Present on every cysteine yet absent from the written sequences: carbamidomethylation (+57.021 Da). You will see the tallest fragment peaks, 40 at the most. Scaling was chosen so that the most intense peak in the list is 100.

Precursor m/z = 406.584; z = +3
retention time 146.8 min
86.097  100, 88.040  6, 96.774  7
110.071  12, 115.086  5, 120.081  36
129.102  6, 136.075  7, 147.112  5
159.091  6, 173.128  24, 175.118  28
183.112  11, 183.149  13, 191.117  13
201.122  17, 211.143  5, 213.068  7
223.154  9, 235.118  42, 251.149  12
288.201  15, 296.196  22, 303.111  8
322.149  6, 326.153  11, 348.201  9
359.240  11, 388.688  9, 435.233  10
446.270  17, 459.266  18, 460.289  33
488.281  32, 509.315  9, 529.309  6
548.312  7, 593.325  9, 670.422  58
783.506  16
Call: LSPHLPITALR
Chance of being right: 0.99
Modifications: none
Backbone bonds with an ion: 7 of 10
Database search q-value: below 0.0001
Residues whose order the peaks leave open: L1-S2, P3-H4, P6-I7
Assignments: 86.097: L/I immonium | 670.422: y6 | 235.118: int. PH | 460.289: y4 | 175.118: y1 | 173.128: a2 | 201.122: b2 | 783.506: y7 | 288.201: y2 | 183.149: int. LP-CO | 251.149: int. HL | 110.071: H immonium | 183.112: b2-H2O | 359.240: y3 | 435.233: b4 | 348.201: int. PHL | 509.315: y9^2 | 223.154: int. HL-CO | 548.312: b5 | 322.149: int. SPH | 211.143: int. LP

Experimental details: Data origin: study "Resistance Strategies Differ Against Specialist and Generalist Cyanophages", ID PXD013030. Proteins were cut into peptides with trypsin. Acquisition details: instrument Q Exactive, fragmentation HCD.